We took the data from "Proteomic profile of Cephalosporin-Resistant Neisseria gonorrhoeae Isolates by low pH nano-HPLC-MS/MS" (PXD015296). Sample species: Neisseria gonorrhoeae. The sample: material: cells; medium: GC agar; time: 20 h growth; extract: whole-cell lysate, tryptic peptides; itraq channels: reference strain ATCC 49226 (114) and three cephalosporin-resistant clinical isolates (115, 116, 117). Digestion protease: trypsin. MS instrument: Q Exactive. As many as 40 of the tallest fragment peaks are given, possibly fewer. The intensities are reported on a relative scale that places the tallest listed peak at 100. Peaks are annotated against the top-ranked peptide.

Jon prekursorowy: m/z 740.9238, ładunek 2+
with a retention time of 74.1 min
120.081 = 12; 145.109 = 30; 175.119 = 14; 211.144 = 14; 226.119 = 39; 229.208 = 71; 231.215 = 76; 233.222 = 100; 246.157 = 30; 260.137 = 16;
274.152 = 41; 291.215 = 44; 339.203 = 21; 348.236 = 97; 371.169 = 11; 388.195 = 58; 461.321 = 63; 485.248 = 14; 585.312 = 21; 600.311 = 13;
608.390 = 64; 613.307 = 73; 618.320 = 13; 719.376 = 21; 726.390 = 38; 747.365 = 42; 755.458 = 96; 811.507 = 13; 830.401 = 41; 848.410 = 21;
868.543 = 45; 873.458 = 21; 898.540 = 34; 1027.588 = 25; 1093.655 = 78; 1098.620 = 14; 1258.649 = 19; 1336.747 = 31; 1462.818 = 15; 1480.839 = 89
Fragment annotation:
y1 +K(+144.10)	291.215
y2 +G	348.236
y3 +L	461.321
y4 +F	608.390
y5 +F	755.458
y6 +I	868.543
y8 +PQ	1093.655
b1 +(+144.10)-E	274.152
b2 +N	388.195
b3 +P	485.248
b4 +Q	613.307
b5 +I	726.390
b6 +F	873.458
b2-NH3	371.169
a1	246.157
a4	585.312
precursor	1480.839
int PQ	226.119
int PQI	339.203
imm(F)	120.081
tag ion	145.109
Interpretation: (+144.10)-ENPQIFFLGK(+144.10)
Probability: 99%
PTMs: an iTRAQ 4-plex tag on the N-terminus and an iTRAQ 4-plex tag on K10; Monoisotopic mass: 1479.8329 Da; Error: +0.1 ppm; Matched intensity: 63%; Bond coverage: 9 of 9; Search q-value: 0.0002; Observed mass: 1479.833 Da; Residues whose order the peaks leave open: none
Further peaks fit a co-eluting peptide: (+144.10)-DVTTGETLC(+57.02)AESAPIILER [z=3] - y1 175.119, b5 618.320, b6 747.365, y7 811.507, b7 848.410, y8 898.540, y10 1098.620, y11 1258.649